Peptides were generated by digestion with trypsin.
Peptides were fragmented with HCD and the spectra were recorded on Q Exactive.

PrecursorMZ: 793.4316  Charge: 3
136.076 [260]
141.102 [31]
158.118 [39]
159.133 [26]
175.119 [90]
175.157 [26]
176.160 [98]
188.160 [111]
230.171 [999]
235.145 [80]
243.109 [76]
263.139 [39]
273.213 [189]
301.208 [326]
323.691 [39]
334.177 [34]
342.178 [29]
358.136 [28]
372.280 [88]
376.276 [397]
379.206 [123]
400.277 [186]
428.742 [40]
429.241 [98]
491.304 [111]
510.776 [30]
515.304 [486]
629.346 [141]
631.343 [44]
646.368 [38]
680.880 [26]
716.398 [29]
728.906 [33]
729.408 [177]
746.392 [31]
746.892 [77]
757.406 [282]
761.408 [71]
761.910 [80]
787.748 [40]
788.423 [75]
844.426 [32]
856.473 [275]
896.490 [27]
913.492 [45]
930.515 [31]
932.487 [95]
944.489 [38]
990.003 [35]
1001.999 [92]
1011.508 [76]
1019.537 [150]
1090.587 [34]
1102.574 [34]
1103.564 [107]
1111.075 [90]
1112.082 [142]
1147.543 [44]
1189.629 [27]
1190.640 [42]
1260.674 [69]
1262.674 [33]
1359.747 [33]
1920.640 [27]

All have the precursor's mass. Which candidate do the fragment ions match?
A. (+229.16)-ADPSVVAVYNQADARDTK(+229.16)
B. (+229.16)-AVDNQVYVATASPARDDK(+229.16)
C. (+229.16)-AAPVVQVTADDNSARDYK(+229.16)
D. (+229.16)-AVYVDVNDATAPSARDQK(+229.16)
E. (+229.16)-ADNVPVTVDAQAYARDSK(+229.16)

(+229.16)-AVDNQVYVATASPARDDK(+229.16), listed as B. Match counts for b and y ions: 3 for A, 18 for B, 3 for C, 5 for D and 4 for E.

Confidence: very high
Peak labels: 136.08 = immonium Y, 230.17 = intact tag, 235.15 = VY-CO internal, 243.11 = NQ internal, 263.14 = VY internal, 273.21 = a1, 301.21 = b1, 334.18 = YVA internal, 342.18 = NQV internal, 358.14 = DNQ internal, 372.28 = a2, 376.28 = y1, 400.28 = b2, 491.30 = y2, 515.30 = b3, 629.35 = b4, 729.41 = a5, 757.41 = b5, 761.91 = y12++, 787.75 = p-NH3+++, 856.47 = b6, 913.49 = y6-NH3, 930.52 = y6, 932.49 = y15++, 944.49 = b16++, 990.00 = y16++, 1002.00 = b17++, 1019.54 = b7, 1189.63 = b9, 1260.67 = y10, 1359.75 = y11